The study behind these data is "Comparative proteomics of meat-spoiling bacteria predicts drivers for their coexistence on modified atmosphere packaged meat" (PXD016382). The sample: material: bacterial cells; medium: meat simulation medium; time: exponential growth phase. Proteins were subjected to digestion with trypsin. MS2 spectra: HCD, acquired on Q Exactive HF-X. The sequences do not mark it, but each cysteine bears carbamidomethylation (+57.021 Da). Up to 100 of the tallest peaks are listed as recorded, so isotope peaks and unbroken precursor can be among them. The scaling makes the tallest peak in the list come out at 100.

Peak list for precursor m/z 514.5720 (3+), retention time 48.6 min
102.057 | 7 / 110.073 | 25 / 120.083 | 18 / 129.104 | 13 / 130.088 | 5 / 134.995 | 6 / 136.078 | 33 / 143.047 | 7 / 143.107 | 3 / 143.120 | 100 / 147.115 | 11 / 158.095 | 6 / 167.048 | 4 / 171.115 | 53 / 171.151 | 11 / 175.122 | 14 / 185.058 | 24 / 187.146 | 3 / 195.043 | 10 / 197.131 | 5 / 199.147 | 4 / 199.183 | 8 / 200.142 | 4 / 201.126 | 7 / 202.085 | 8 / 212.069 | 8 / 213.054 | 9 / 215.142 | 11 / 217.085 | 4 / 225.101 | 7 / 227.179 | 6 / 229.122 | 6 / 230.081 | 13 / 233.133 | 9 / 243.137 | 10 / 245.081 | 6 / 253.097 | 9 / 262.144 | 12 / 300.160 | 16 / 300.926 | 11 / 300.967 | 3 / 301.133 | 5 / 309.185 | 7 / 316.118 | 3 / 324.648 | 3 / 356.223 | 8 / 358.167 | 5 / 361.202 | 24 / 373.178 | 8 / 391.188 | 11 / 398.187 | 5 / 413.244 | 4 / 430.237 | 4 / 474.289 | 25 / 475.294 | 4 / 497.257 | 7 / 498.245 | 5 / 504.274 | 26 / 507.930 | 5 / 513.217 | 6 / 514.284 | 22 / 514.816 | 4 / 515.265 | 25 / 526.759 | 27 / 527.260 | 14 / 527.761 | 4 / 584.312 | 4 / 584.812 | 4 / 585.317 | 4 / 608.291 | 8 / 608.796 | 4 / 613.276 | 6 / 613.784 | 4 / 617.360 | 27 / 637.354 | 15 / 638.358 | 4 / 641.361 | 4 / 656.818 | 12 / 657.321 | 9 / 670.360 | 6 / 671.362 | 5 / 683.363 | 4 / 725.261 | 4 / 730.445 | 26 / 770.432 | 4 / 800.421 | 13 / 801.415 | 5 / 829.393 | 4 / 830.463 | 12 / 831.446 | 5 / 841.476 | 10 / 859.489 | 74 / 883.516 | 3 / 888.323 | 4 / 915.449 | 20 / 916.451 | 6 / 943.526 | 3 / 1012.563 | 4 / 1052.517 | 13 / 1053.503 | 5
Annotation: y1+ +R at 175.122; y2+ +W at 361.202; y3+ +I at 474.289; y4+ +Y at 637.354; y5+ +Y at 800.421; y6+ +D at 915.449; y7+ +H at 1052.517; y7++ at 526.759; y8++ +Y at 608.291; y9++ +P at 656.818; b2+ +DN at 230.081; y1-NH3+ at 158.095; b2-H2O+ at 212.069; b2-NH3+ at 213.054; b6-NH3+ at 725.261; b7-NH3+ at 888.323; a2+ at 202.085; int(PYH) at 398.187; int(PYHD) at 513.217; immonium H at 110.073; immonium Y at 136.078; y3+ 13C at 475.294; y7++ 13C at 527.260; y7++ 13C2 at 527.761; y8++ 13C at 608.796; y4+ 13C at 638.358; y9++ 13C at 657.321; y6+ 13C at 916.451
Interpretation: DNPYHDYYIWR
Certainty: 99%
Modifications: none; Molecular formula: C73H92N18O20; Precursor error: +13.4 ppm; Matched intensity: 30%; Backbone bonds with an ion: 9 of 10; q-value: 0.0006; Protein's organism: Brochothrix thermosphacta; Precursor neutral mass: 1540.694 Da; Order not fixed by the main ion series: D1-N2